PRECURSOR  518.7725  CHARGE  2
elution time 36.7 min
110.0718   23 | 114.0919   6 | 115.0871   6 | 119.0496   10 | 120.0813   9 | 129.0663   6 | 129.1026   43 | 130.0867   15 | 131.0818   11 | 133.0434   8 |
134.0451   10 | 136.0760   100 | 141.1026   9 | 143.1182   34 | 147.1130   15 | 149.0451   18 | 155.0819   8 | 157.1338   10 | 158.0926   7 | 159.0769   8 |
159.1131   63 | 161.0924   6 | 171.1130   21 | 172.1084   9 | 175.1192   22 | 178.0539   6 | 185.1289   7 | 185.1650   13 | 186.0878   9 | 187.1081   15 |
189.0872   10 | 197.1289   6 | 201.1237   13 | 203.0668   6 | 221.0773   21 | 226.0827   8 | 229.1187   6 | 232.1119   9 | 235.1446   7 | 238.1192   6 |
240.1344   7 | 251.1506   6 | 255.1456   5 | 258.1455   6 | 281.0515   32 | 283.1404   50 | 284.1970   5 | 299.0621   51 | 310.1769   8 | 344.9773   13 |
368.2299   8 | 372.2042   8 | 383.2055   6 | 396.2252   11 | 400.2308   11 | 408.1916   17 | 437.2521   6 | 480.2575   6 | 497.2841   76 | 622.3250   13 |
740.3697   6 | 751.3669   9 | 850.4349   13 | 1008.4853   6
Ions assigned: 147.11: y1, 408.19: y3, 622.33: y5, 751.37: y6, 850.43: y7, 187.11: b2, 129.10: y1-H2O, 130.09: y1-NH3, 159.11: a2, 133.04: imm(C(cam))
Candidate: SVVETLC[Carbamidomethyl]TK (confidence 0.99)
Monoisotopic mass: 1035.5270 Da
Bond coverage: 5 of 8
Protein match: Inositol polyphosphate-5-phosphatase A (Inpp5a, Q7TNC9)
Location: 241-249
Neutral mass: 1035.530 Da

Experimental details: The analysed material came from Mus musculus. Experimental condition: strain: C57BL/6J; material: isolated lung alveolar type 2 cells; genotype: Sftpc I73T knock-in with Emc3 deletion in AT2 cells (I73T/CreERT;Emc3 flox/flox). The peptides result from digestion with trypsin. Acquired on Q Exactive HF with HCD.